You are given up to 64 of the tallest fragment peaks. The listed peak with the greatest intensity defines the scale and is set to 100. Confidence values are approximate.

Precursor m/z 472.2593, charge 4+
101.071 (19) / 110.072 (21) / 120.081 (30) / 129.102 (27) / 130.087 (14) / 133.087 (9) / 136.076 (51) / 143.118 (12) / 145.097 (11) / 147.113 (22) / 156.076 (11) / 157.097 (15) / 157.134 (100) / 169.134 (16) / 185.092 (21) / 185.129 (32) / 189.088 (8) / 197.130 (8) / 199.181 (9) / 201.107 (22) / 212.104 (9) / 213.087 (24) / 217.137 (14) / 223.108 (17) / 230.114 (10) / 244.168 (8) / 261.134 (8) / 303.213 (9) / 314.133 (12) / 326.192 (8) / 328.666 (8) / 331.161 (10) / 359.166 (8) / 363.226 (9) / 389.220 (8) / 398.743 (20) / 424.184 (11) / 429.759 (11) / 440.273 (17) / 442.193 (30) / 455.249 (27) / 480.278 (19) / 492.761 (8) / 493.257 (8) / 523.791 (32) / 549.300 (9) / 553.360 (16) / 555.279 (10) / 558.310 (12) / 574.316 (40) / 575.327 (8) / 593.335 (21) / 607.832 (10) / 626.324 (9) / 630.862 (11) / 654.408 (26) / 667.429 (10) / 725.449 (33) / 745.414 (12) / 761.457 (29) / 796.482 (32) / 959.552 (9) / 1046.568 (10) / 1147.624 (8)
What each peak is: 147.113 (y1 +K) | 303.213 (y2 +R) | 440.273 (y3 +H) | 553.360 (y4 +L) | 654.408 (y5 +T) | 725.449 (y6 +A) | 363.226 (y6^2) | 796.482 (y7 +A) | 398.743 (y7^2) | 959.552 (y8 +Y) | 480.278 (y8^2) | 1046.568 (y9 +S) | 523.791 (y9^2) | 1147.624 (y10 +T) | 574.316 (y10^2) | 630.862 (y11^2 +I) | 745.414 (y13^2 +TQ) | 185.129 (b2 +AL) | 626.324 (b6) | 129.102 (y1-18) | 130.087 (y1-17) | 157.134 (a2) | 185.092 (internal PD-28) | 189.088 (internal TS) | 212.104 (internal TQ-18) | 213.087 (internal PD) | 230.114 (internal TQ) | 314.133 (internal PDT) | 442.193 (internal PDTQ) | 555.279 (internal PDTQI) | 101.071 (imm. Q) | 110.072 (imm. H) | 136.076 (imm. Y)
Rank 1: ALPDTQITSYAATLHRK
Confidence in the match: confident
Could also be: none
PTMs: none
Chemical formula: C83H136N24O26
Explained intensity: 65%
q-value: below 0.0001
Source protein: Hyccin 2 (Hycc2, Q8C729)
Residues: 18-34
Species: Mus musculus
Neutral mass: 1885.008 Da
Residues whose order the peaks leave open: A1-L2, P3-D4, T5-Q6

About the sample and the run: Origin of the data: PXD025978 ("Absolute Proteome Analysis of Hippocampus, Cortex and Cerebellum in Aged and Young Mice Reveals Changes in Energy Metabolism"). The origin of the sample is Mus musculus. The sample: strain: C57BL/10J; extract: SDS lysate, MED FASP LysC and trypsin digest. Peptides were produced with trypsin as the protease. Mass spectrometer Q Exactive HF, fragmentation HCD.